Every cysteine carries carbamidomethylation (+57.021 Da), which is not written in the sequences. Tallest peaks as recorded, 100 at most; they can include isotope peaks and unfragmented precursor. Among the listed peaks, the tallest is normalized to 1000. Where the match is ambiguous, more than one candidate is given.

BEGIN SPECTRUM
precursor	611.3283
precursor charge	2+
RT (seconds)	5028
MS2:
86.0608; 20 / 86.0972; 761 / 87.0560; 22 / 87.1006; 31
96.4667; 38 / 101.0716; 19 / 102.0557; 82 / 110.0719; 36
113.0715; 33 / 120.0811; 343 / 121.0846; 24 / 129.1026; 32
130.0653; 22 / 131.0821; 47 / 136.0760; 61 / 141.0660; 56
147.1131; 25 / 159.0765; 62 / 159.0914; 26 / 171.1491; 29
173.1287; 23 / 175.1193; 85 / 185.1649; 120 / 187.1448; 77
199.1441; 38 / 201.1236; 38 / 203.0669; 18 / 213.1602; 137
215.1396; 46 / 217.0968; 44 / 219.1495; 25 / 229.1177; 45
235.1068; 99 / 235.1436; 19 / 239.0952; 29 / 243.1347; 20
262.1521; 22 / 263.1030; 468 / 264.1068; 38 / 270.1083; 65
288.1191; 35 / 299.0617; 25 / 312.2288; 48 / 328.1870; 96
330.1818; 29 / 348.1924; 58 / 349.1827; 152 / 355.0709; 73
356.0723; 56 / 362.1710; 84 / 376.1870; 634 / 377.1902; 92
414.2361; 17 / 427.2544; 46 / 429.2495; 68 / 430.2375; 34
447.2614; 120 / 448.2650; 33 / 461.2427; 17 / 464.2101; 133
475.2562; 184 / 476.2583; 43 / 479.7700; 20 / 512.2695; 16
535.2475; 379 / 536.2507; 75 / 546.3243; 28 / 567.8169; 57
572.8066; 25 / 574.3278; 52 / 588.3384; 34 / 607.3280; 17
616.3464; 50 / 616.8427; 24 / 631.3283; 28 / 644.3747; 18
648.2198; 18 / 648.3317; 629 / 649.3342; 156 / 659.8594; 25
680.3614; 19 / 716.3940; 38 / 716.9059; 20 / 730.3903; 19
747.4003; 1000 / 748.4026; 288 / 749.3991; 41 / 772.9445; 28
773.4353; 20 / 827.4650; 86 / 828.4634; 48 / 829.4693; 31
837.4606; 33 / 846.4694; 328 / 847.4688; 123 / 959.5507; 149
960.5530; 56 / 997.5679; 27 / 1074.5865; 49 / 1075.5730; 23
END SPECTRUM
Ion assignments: 175.12 = y1 +R; 262.15 = y2 +S; 349.18 = y3 +S; 464.21 = y4 +D; 535.25 = y5 +A; 648.33 = y6 +L; 747.40 = y7 +V; 846.47 = y8 +V; 959.55 = y9 +L; 1074.59 = y10 +D; 263.10 = b2 +FD; 376.19 = b3 +L; 475.26 = b4 +V; 574.33 = b5 +V; 235.11 = a2; 348.19 = a3; 447.26 = a4; 171.15 = int. VV-CO; 185.16 = int. LV-CO; 199.14 = int. VV; 201.12 = int. DL-CO; 203.07 = int. DS; 213.16 = int. LV; 229.12 = int. DL; 312.23 = int. LVV; 328.19 = int. DLV; 427.25 = int. DLVV; 86.10 = immonium L/I; 120.08 = immonium F; 87.10 = immonium L/I iso1; 121.08 = immonium F iso1; 264.11 = b2 iso1; 377.19 = b3 iso1; 448.27 = a4 iso1; 476.26 = b4 iso1; 536.25 = y5 iso1; 649.33 = y6 iso1; 748.40 = y7 iso1; 749.40 = y7 iso2; 847.47 = y8 iso1; 960.55 = y9 iso1
Proposed sequence: FDLVVLADSSR, 0.99
Modified residues: none | Formula: C54H88N14O18 | Monoisotopic mass: 1220.6401 Da | Precursor error: +1.6 ppm | Matched intensity: 77% | Bonds covered: 10 of 10 | Species: Pristionchus pacificus | Precursor neutral mass: 1220.642 Da | Order not fixed by the main ion series: none

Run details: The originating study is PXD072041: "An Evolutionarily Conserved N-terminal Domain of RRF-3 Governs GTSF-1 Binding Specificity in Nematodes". The study covers Caenorhabditis briggsae and Pristionchus pacificus. Sample conditions: material: whole animals (gravid adults); genotype: wild type; treatment: IgG control (rabbit IgG); time: adult; extract: immunoprecipitation. Cleaved with trypsin. Fragment spectra were generated by HCD and measured on Q Exactive Plus.